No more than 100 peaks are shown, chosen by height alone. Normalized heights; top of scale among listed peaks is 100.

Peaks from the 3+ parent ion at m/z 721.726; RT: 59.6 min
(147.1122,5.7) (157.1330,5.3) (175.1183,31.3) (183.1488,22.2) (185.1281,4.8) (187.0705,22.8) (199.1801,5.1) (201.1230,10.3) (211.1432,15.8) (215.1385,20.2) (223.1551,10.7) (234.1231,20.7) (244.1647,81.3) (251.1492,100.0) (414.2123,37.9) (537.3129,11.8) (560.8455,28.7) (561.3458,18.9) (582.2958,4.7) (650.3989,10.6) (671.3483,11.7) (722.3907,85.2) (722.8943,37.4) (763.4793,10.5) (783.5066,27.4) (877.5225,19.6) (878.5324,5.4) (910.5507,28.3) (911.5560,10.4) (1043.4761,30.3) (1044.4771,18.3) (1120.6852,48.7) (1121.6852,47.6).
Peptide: LHYSVAGEGEPLFLLHGVPK
Est. probability: 0.99
Mods: none | Monoisotopic mass: 2162.1524 Da | Matched intensity: 68% | Bond coverage: 10 of 19 | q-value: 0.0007 | Precursor neutral mass: 2162.156 Da
Matched peaks:
b2	251.1492
y2	244.1647
y10	1120.6852
y10 M+1	1121.6852
b3	414.2123
b10	1043.4761
y10²⁺	560.8455
y8	910.5507
internal-GE	187.0705
internal-PL-CO	183.1488
y10²⁺ M+1	561.3458
b10 M+1	1044.4771
internal-PL	211.1432
y5	537.3129
b6	671.3483
a2	223.1551
y6	650.3989
y7	763.4793
y8 M+1	911.5560
y1	147.1122
b5-H2O	582.2958

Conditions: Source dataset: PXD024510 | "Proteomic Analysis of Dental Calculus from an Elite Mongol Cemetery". Conditions of this sample: organism: Homo sapiens; material: dental calculus (archaeological); extract: SP3 protein extraction, trypsin digest. Proteins were cut into peptides with trypsin. Note that the instrument was Q Exactive.